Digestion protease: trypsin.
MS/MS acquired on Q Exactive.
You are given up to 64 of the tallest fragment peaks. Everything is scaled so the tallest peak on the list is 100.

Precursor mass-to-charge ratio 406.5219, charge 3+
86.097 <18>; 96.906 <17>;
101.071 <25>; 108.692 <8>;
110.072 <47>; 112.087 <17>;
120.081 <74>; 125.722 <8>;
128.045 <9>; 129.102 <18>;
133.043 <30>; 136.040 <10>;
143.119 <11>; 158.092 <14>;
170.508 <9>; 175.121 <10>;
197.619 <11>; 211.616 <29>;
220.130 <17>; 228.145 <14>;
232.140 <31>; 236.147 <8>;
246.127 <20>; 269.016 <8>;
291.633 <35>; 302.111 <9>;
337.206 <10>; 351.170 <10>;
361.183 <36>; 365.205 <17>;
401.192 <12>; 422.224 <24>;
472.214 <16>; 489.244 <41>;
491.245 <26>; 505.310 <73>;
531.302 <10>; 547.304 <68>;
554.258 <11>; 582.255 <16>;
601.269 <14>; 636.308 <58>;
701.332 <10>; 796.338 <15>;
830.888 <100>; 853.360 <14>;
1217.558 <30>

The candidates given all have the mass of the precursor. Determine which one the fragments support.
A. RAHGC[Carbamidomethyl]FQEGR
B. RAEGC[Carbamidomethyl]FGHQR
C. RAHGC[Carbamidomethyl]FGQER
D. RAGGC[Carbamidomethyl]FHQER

Choose A, RAHGC[Carbamidomethyl]FQEGR.

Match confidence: strong, 90%
Ion assignments: 175.121 y1, 232.140 y2, 361.183 y3, 489.244 y4, 636.308 y5, 796.338 y6, 853.360 y7, 228.145 b2, 365.205 b3, 422.224 b4, 211.616 b4++, 582.255 b5, 291.633 b5++, 158.092 y1-NH3, 472.214 y4-NH3, 337.206 a3, 554.258 a5, 1217.558 precursor, 101.071 imm. Q, 110.072 imm. H, 112.087 imm. R-NH3, 120.081 imm. F, 133.043 imm. C(cam)